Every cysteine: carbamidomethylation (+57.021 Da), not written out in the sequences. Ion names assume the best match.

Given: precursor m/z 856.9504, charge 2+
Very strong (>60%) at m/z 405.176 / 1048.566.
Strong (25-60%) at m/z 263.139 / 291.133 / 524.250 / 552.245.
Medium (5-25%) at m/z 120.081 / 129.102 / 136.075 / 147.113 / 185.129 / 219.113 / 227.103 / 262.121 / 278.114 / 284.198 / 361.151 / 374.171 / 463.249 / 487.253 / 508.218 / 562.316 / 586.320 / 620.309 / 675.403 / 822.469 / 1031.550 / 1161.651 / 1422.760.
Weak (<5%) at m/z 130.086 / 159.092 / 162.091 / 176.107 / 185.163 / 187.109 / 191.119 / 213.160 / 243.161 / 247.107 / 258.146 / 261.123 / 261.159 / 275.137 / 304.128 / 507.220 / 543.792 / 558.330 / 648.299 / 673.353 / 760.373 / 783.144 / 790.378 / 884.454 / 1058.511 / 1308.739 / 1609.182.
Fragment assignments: 147.113: y1 +K, 463.249: y4 +STQ, 562.316: y5 +V, 675.403: y6 +L, 822.469: y7 +F, 1048.566: y9 +PE, 1161.651: y10 +L, 1422.760: y12 +NF, 291.133: b2 +[Delta:H(2)C(2)]-TY, 405.176: b3 +N, 552.245: b4 +F, 129.102: y1-H2O, 130.086: y1-NH3, 258.146: y2-NH3, 648.299: b5-NH3, 263.139: a2, 524.250: a4, 185.163: int(LV-CO), 187.109: int(VS), 213.160: int(LV), 227.103: int(PE), 261.159: int(FL), 262.121: int(NF), 278.114: int(YN), 374.171: int(PEF), 487.253: int(FLPE), 586.320: int(PEFLV), 673.353: int(PEFLVS), 120.081: Imm-F, 136.075: Imm-Y
Sequences that fit:
1. [Delta:H(2)C(2)]-TYNFLPEFLVSTQK 80%
Observed mass: 1711.886 Da

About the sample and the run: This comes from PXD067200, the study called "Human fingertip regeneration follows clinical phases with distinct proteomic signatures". The biological material was derived from Homo sapiens. Sample conditions: material: wound fluid; clinical group: fingertip amputation wound; treatment: silicone finger cap. Protein cleavage by trypsin. What were the spectra measured on? Q Exactive HF.